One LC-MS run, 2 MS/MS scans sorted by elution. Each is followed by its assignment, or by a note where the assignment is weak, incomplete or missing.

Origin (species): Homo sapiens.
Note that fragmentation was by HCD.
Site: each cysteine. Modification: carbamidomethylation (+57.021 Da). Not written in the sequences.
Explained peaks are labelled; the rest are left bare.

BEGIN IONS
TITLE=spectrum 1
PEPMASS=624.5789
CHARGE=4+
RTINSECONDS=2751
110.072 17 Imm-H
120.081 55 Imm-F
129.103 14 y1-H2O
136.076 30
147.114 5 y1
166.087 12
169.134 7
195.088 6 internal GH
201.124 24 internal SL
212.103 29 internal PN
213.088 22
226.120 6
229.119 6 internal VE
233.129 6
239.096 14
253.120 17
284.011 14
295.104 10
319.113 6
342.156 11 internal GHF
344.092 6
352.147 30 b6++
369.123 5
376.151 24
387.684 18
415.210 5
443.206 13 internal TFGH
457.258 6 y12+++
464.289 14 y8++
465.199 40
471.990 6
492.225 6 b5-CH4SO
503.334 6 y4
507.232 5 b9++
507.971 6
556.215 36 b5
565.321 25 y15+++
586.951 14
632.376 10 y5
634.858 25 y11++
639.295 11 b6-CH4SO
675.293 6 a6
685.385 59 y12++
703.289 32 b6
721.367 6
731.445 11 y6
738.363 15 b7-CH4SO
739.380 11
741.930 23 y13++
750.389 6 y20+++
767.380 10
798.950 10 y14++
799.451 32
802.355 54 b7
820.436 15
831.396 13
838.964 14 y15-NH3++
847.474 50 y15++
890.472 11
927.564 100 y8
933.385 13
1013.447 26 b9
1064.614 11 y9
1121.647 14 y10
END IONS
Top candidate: VM[Oxidation]DGHFVPNITFGHPVVESLRK
Posterior probability: 99%
Formula: C113H175N31O31S
Theoretical neutral mass: 2494.2791 Da

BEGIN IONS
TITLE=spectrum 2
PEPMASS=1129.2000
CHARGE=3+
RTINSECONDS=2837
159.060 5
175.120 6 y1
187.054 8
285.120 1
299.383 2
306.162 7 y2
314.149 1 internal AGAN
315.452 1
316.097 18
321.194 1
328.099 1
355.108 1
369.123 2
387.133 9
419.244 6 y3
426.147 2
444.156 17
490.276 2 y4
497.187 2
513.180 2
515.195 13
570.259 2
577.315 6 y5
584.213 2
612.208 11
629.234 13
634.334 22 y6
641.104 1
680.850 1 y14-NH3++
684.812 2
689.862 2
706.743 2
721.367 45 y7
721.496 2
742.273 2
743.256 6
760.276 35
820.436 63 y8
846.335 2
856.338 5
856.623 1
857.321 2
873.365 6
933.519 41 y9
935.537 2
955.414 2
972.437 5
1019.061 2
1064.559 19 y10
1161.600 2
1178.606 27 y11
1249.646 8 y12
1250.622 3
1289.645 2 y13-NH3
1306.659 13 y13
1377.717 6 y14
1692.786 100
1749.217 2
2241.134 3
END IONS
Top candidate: LDIEVDGGVGPDTVH[Oxidation]KCAEAGANMIVSGSAIMR
Posterior probability: 65%
Not ruled out: LDIEVDGGVGP[Oxidation]DTVHKCAEAGANMIVSGSAIMR - 25%
These differ only in where the modification sits.